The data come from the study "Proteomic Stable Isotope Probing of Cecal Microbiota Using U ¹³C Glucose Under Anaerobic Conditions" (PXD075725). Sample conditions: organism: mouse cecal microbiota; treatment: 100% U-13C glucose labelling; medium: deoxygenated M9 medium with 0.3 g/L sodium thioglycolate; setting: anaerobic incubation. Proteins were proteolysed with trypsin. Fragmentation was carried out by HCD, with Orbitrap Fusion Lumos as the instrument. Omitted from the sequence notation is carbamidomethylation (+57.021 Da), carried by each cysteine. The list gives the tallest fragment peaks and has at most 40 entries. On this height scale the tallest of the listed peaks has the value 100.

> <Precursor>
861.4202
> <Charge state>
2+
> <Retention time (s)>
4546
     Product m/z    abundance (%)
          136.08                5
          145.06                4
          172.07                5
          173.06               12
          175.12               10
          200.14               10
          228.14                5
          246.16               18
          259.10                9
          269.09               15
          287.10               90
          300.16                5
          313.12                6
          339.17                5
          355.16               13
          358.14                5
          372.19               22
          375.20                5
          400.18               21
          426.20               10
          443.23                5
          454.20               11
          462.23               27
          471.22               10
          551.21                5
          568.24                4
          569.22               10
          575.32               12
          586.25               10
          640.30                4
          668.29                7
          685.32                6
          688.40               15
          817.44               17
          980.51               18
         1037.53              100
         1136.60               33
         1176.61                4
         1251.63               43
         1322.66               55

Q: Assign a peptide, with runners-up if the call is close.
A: {"DGNIADVGYELISEAR": 0.99}

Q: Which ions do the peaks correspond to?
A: 1037.53 y9, 287.10 b3, 1322.66 y12, 1251.63 y11, 1136.60 y10, 462.23 y4, 372.19 a4, 400.18 b4, 980.51 y8, 246.16 y2, 817.44 y7, 688.40 y6, 269.09 b3-H2O, 575.32 y5, 173.06 b2, 454.20 b5-NH3, 586.25 b6, 200.14 int NI-CO, 471.22 b5, 569.22 b6-NH3, 175.12 y1, 259.10 a3, 668.29 b7-NH3, 685.32 b7, 228.14 int NI, 172.07 int GN, 443.23 a5, 375.20 y3, 300.16 int IAD, 136.08 Y immonium, 145.06 a2, 568.24 b6-H2O

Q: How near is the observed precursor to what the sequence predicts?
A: Theoretical m/z 861.4207; mass error -0.5 ppm.